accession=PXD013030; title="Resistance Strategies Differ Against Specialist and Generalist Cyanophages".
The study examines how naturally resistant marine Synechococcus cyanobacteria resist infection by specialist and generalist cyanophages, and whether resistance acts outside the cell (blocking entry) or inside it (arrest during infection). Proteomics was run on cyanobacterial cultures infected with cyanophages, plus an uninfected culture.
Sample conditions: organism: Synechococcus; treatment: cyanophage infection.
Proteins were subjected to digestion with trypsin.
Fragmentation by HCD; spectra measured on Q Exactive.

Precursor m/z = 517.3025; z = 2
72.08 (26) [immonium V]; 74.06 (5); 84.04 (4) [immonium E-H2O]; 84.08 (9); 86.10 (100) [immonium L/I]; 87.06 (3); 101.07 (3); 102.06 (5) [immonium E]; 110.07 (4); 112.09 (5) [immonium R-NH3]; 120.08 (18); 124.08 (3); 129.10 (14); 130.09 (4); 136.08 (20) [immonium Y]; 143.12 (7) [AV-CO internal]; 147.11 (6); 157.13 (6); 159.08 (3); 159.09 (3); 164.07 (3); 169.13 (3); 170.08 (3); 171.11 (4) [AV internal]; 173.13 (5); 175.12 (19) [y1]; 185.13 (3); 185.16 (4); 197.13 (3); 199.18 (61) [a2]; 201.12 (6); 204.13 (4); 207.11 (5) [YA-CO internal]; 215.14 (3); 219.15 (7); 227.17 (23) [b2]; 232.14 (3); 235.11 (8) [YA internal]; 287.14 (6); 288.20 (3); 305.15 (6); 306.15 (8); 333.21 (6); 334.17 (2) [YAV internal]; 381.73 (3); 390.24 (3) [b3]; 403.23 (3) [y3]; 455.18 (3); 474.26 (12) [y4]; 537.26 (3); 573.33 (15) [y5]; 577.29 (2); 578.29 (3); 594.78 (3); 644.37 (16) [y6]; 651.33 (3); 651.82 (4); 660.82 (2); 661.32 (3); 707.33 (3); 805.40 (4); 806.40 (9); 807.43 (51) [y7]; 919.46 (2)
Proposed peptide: LIYAVAVER
Posterior probability: 0.99
Modifications: none; Theoretical neutral mass: 1032.5968 Da; Error: -6.1 ppm; Matched intensity: 66%; Cleavages seen: 6 of 8; Precursor neutral mass: 1032.590 Da